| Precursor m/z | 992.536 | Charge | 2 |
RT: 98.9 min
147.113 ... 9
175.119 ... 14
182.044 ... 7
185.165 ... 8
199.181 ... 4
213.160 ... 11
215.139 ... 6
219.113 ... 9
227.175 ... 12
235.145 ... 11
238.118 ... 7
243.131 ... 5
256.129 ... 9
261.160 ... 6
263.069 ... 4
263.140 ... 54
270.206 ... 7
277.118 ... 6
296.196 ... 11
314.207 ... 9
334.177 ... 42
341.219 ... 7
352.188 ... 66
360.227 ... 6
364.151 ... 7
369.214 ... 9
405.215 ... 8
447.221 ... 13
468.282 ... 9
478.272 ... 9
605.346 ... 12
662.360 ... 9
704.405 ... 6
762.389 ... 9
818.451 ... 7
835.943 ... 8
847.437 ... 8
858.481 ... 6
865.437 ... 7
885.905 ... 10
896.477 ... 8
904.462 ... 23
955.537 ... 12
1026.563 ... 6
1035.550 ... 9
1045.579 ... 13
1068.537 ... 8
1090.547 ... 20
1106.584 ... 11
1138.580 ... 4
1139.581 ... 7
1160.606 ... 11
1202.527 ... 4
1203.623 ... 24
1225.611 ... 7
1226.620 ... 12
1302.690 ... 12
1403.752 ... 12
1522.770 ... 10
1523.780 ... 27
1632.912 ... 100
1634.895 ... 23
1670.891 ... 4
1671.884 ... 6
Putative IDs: {"ELAPGTLVLWGNAPAFTAR": 0.95}
PTMs: none
Calculated monoisotopic mass: 1983.0578 Da
Matched intensity: 16%
Backbone bonds with an ion: 9 of 18
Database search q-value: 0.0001
Source protein: Metallophosphoesterase (MXAN_0267, Q1DFM5)
Location: 51-69
Order not fixed by the main ion series: E1-L2, P4-L7, N12-A13, P14-A18
Fragment assignments:
175.119,y1
215.139,a2
243.131,b2
662.360,y6
835.943,y16++
847.437,y8
904.462,y9
1090.547,y10
1203.623,y11
1302.690,y12
1670.891,y16
1671.884,y16 isotope
Further peaks fit a co-eluting peptide: GKPFTALQSQLEGGLSLQPLYTQQDAAVAPPGVAPYVR (4+, m/z 992.78): y6 704.405, y8 858.481, y9 955.537, y10 1026.563

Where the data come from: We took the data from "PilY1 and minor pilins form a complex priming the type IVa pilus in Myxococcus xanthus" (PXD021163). Sample source (organism): Myxococcus xanthus DK 1622. Digestion of the proteins employed trypsin. Instrument = Q Exactive.